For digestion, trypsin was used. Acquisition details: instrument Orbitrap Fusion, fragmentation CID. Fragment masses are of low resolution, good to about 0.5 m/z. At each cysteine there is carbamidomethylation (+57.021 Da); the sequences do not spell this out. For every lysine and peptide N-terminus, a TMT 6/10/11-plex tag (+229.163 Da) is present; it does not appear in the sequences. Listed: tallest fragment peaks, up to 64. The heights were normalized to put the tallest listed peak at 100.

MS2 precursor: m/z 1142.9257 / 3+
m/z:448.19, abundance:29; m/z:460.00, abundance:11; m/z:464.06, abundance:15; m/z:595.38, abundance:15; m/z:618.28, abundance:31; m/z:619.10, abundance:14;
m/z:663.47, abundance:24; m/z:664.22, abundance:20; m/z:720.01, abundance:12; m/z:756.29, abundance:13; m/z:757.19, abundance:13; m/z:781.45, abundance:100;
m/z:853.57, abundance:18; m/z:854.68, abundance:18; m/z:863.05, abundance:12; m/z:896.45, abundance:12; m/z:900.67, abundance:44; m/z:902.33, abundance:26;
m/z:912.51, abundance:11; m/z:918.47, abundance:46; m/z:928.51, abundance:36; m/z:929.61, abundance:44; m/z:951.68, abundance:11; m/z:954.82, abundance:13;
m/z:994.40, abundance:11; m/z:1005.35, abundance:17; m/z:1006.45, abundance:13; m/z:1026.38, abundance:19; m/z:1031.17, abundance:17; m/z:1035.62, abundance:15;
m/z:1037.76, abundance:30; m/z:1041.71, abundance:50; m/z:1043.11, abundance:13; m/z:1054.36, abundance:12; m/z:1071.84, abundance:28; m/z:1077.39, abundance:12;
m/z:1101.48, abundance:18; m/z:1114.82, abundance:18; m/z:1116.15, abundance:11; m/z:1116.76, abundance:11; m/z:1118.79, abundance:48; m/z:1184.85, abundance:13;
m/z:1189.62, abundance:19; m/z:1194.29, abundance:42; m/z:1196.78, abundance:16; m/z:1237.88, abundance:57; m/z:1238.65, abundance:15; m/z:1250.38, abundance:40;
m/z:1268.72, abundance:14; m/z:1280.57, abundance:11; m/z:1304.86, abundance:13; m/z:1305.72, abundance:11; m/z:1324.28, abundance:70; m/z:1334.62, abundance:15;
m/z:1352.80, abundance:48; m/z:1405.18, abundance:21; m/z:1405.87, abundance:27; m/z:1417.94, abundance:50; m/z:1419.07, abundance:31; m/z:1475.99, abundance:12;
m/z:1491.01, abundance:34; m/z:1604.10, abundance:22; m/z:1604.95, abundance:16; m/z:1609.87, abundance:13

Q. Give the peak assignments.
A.
* 448.19 = y4
* 618.28 = y6
* 781.45 = y7
* 928.51 = y8
* 1041.71 = y9
* 1237.88 = y11
* 1352.80 = y12
* 1609.87 = y14
* 912.51 = y16 2+
* 663.47 = b4
* 918.47 = b7
* 1118.79 = b9
* 1189.62 = b10
* 1417.94 = b12
* 1604.10 = b14
* 1250.38 = b22 2+
* 1184.85 = b21-H2O 2+
* 900.67 = b16-H2O 2+ or b7-H2O
* 1304.86 = b11 or y24 2+
* 619.10 = y6 M+1
* 1419.07 = b12 M+1
* 1604.95 = b14 M+1

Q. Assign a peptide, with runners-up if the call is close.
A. YAAQGVVSLADLGETLEQDPVLFYGLGTDR
Certainty: 0.99
Other contenders: none close

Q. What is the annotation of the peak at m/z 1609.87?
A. The signal at m/z 1609.87 corresponds to y14, namely the last 14 residues (EQDPVLFYGLGTDR), charge 1+.

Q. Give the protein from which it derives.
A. Uncharacterized protein (PAPYR_6162, A0ABQ8UG00), residues 1293 to 1322.

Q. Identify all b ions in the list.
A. b4, b7, b9, b10, b12, b14 and b22.

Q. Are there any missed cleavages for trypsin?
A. Missed cleavages: none.